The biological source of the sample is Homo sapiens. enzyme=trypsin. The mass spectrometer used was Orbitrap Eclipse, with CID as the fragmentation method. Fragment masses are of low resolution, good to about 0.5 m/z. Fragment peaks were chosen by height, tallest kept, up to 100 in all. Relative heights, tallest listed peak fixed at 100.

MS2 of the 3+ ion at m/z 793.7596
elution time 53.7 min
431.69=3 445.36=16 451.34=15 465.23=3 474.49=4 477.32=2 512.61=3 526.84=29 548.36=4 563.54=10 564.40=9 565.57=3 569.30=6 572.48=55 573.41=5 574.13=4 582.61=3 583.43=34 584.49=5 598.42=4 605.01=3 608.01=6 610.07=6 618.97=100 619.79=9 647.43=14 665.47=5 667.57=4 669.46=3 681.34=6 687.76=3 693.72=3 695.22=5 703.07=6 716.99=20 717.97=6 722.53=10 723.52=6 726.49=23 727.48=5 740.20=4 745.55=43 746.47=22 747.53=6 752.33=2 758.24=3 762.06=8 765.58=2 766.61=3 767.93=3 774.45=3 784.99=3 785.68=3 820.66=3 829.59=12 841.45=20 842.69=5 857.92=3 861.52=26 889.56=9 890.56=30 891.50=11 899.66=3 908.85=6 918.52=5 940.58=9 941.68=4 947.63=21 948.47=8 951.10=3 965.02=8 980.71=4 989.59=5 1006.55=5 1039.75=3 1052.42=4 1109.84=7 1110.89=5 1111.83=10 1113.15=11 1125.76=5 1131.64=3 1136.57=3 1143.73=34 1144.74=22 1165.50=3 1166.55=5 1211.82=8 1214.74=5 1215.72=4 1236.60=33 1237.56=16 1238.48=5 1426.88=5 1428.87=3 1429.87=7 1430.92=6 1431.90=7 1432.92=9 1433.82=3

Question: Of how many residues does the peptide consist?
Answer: Residues: 17.

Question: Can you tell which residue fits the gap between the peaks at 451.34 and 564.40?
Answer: A difference of 113.06 is observed; it matches leucine or isoleucine (L/I), residue mass 113.08.

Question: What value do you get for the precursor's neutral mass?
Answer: The m/z less the proton mass (1.00728), all multiplied by 3, is 2378.257 Da.

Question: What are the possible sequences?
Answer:
1. [TMTpro]-DC[Carbamidomethyl]DGHYLAPVGPAGTLK[TMTpro] (very high)

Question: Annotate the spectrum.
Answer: b5^2 445.36, y1 451.34, b6^2 526.84, y9-H2O^2 563.54, y2 564.40, y2+i 565.57, y9^2 572.48, b7^2 583.43, y10^2 608.01, b8^2 618.97, y3-H2O 647.43, y3 665.47, b10^2 716.99, y4 722.53, y4+i 723.52, b11^2 745.55, b4 752.33, b13^2 829.59, b14^2 857.92, y6 890.56, y6+i 891.50, y7 947.63, y7+i 948.47, b16^2 965.02, y16^2 980.71, b6 1052.42, y9 1143.73, y9+i 1144.74, b7 1165.50, y10 1214.74, y10+i 1215.72, b8 1236.60, b8+i 1237.56

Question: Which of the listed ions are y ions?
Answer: y1, y2, y3, y4, y6, y7, y9, y10 and y16.

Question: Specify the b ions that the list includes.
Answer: b4, b5, b6, b7, b8, b10, b11, b13, b14 and b16.